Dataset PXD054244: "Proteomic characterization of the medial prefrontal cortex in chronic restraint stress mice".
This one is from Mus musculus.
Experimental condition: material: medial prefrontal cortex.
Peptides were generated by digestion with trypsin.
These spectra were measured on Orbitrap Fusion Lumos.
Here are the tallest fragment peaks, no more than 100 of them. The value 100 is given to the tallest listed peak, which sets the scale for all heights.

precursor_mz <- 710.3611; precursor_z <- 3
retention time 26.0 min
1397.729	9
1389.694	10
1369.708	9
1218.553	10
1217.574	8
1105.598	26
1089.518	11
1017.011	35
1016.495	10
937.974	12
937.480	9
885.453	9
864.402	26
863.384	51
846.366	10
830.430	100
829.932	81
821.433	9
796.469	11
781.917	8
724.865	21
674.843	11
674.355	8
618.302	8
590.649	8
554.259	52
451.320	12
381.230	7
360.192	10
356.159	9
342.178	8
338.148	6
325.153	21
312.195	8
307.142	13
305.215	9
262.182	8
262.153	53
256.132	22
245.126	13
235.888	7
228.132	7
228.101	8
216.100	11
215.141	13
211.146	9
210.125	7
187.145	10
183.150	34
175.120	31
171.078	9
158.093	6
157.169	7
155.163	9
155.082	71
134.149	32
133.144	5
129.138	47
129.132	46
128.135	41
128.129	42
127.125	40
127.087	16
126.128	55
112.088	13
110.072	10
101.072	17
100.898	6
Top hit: PGTSQPITLQSRPPDYESR
Estimated probability: 99%
Formula: C91H145N27O32
Calculated mass: 2128.0549 Da
Matched intensity: 47%
Bond coverage: 9 of 18
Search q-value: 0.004
Protein match: SH3 and multiple ankyrin repeat domains protein 2 (Shank2, Q80Z38)
Protein positions: 1307-1325
Species: Mus musculus
Precursor neutral mass: 2128.061 Da
Fragment annotation:
- y1+, 175.120
- y2+, 262.153
- y4+, 554.259
- y7+, 863.384
- y12++, 724.865
- y14++, 829.932
- y16++, 937.480
- y18++, 1016.495
- b2+, 155.082
- b3+, 256.132
- y1-NH3+, 158.093
- y2-NH3+, 245.126
- y7-NH3+, 846.366
- y10-NH3+, 1217.574
- y15-NH3++, 885.453
- b4-H2O+, 325.153
- a2+, 127.087
- a3+, 228.132
- internal PIT, 312.195
- immonium Q, 101.072
- immonium R-NH3, 112.088
- y14++ iso1, 830.430
- y16++ iso1, 937.974